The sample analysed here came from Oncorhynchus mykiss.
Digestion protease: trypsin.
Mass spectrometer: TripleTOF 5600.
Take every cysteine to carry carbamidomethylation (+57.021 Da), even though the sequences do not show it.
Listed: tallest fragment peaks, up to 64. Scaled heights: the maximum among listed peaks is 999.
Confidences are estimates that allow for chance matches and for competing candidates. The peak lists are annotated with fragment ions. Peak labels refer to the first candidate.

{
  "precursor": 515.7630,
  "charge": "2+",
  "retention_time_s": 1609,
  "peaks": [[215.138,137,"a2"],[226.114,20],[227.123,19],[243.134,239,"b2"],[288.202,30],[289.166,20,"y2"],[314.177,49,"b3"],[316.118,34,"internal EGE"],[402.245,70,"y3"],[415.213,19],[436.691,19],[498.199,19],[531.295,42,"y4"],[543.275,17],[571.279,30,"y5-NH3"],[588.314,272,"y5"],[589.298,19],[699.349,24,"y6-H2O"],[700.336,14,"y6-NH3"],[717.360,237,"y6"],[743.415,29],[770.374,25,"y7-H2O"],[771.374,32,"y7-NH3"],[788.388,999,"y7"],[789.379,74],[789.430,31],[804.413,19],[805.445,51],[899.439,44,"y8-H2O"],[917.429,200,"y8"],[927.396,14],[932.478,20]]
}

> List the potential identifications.
IEAEGELNR
Confidence: 99%
Other possibilities: none

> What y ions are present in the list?
y2, y3, y4, y5, y6, y7 and y8.

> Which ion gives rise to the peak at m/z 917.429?
m/z 917.429 is labelled y8, which refers to the last 8 residues (EAEGELNR), charge 1+.

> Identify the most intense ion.
The identity of the m/z 788.388 peak is y7: the last 7 residues (AEGELNR), charge 1+.

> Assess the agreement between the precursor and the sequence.
Compared with the calculated m/z (515.7618), the error amounts to +2.3 ppm.